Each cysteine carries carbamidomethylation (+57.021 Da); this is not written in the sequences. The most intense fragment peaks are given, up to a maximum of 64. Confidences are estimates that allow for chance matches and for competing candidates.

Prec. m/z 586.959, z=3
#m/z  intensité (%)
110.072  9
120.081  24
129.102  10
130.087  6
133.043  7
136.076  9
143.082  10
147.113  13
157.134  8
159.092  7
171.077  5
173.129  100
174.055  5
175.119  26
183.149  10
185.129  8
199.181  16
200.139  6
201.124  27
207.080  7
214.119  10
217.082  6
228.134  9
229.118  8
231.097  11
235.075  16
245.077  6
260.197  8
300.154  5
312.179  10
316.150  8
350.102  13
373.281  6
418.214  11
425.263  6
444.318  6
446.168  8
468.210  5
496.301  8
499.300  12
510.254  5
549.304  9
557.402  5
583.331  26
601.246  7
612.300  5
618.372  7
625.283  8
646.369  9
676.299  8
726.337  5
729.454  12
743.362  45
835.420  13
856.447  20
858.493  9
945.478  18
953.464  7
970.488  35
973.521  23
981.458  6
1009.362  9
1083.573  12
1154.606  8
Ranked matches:
1. M[Oxidation]SDIAAAINLCSALHR	99%
Theoretical neutral mass: 1757.8553 Da
Matched intensity: 38%
Residues the ladder does not order: M1-S2, I4-A6
Peak assignments: H immonium 110.072; C(cam) immonium 133.043; b2-CH4SO 171.077; y1 175.119; a2 207.080; AAA internal 214.119; b2 235.075; DIA internal 300.154; y2 312.179; SDI internal 316.150; b3 350.102; y3 425.263; y4 496.301; y5 583.331; b7-CH4SO 612.300; b7 676.299; y6-NH3 726.337; y6 743.362; y7 856.447; y8-NH3 953.464; y8 970.488; y9 1083.573; y10 1154.606

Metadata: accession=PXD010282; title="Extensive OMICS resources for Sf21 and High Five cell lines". The study covers Spodoptera frugiperda and Trichoplusia ni. Sample conditions: strain: Sf21; material: cells; extract: tryptic peptides, high pH reversed-phase prefractionated; method: MaxQuant Andromeda peak list, HCD FTMS. Protease: trypsin. Charge deconvolution was applied to those fragments whose charge was readable.